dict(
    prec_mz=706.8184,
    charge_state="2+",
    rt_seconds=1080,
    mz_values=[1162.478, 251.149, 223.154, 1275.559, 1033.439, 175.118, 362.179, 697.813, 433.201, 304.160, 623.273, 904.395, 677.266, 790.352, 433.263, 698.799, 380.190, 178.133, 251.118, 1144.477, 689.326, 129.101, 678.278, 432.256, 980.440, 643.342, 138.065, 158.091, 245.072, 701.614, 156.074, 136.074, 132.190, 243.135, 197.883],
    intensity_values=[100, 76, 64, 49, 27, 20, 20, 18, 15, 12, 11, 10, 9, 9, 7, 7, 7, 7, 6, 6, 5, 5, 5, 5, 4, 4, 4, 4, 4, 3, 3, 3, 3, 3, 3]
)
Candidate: HLEENLEDEER
Estimated confidence: 99%
Calculated monoisotopic mass: 1411.6216 Da
Share of listed intensity explained: 84%
Backbone bonds with an ion: 9 of 10
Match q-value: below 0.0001
Source protein: Non-muscle myosin heavy chain II (nmy-2, Q22869)
Location: 964-974
Annotation:
y1: 175.12
y2: 304.16
y3: 433.20
y5: 677.27
y6: 790.35
y7: 904.40
y8: 1033.44
y9: 1162.48
y10: 1275.56
b2: 251.15
b3: 380.19
b5: 623.27
y1-NH3: 158.09
y9-H2O: 1144.48
b3-H2O: 362.18
a2: 223.15
prec-H2O 2+: 697.81

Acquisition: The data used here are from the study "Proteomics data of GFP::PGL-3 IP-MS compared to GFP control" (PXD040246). Origin (species): Caenorhabditis elegans. Protease for the digest: trypsin. The instrument was Orbitrap Exploris 480, and the fragmentation method was HCD.